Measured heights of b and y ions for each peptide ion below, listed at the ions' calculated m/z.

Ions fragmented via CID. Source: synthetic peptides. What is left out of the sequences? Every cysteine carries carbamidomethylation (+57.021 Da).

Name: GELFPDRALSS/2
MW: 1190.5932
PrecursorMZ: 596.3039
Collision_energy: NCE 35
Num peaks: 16
187.071 2 b_2
193.082 7 y_2
300.155 23 b_3
373.196 5 y_7(2+)
447.224 46 b_4
500.267 9 b_9(2+)
503.272 14 y_9(2+)
533.304 2 y_5
544.277 54 b_5
567.793 4 y_10(2+)
745.384 100 y_7
815.405 3 b_7
886.442 3 b_8
892.452 15 y_8
999.526 30 b_9
1005.536 2 y_9

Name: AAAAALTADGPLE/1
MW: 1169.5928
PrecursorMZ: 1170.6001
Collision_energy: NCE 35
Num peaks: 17
356.193 6 b_5
358.197 4 y_3
415.219 8 y_4
469.277 20 b_6
530.246 12 y_5
570.325 29 b_7
601.283 32 y_6
641.362 44 b_8
702.330 59 y_7
756.389 87 b_9
813.410 64 b_10
815.415 32 y_8
886.452 21 y_9
910.463 14 b_11
957.489 13 y_10
1023.547 100 b_12
1028.526 16 y_11

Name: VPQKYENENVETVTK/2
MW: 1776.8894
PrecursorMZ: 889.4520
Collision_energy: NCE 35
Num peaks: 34
325.187 5 b_3
347.229 3 y_3
430.219 1 b_7(2+)
448.277 26 y_4
453.282 14 b_4
517.262 3 y_9(2+)
551.762 2 b_9(2+)
577.319 19 y_5
601.296 3 b_10(2+)
616.345 15 b_5
663.315 3 y_11(2+)
676.388 10 y_6
716.341 9 b_12(2+)
727.362 26 y_12(2+)
745.388 21 b_6
765.875 4 b_13(2+)
790.430 20 y_7
791.391 33 y_13(2+)
816.399 9 b_14(2+)
839.918 100 y_14(2+)
859.431 10 b_7
919.473 11 y_8
988.473 14 b_8
1033.516 29 y_9
1102.516 5 b_9
1162.559 42 y_10
1201.585 14 b_10
1325.622 72 y_11
1330.627 22 b_11
1431.675 6 b_12
1453.717 15 y_12
1530.743 11 b_13
1581.776 4 y_13
1631.791 4 b_14

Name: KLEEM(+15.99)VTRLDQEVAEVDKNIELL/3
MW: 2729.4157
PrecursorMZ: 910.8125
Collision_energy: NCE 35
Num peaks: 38
487.313 3 y_4
558.808 5 b_9(2+)
572.316 3 y_10(2+)
601.356 5 y_5
616.321 25 b_10(2+)
680.350 10 b_11(2+)
729.451 8 y_6
744.872 19 b_12(2+)
746.375 5 b_6
750.401 10 y_13(2+)
794.406 56 b_13(2+)
807.915 2 y_14(2+)
829.925 87 b_14(2+)
844.477 17 y_7
847.423 10 b_7
864.457 3 y_15(2+)
894.446 48 b_15(2+)
942.507 6 y_16(2+)
943.546 43 y_8
993.031 3 y_17(2+)
1001.494 32 b_17(2+)
1003.524 2 b_8
1042.565 3 y_18(2+)
1065.541 13 b_18(2+)
1072.589 10 y_9
1116.083 5 y_19(2+)
1116.608 3 b_9
1122.562 10 b_19(2+)
1143.626 13 y_10
1179.104 21 b_20(2+)
1180.604 8 y_20(2+)
1231.635 5 b_10
1242.694 5 y_11
1243.626 100 b_21(2+)
1245.126 52 y_21(2+)
1300.168 19 b_22(2+)
1301.668 22 y_22(2+)
1499.795 3 y_13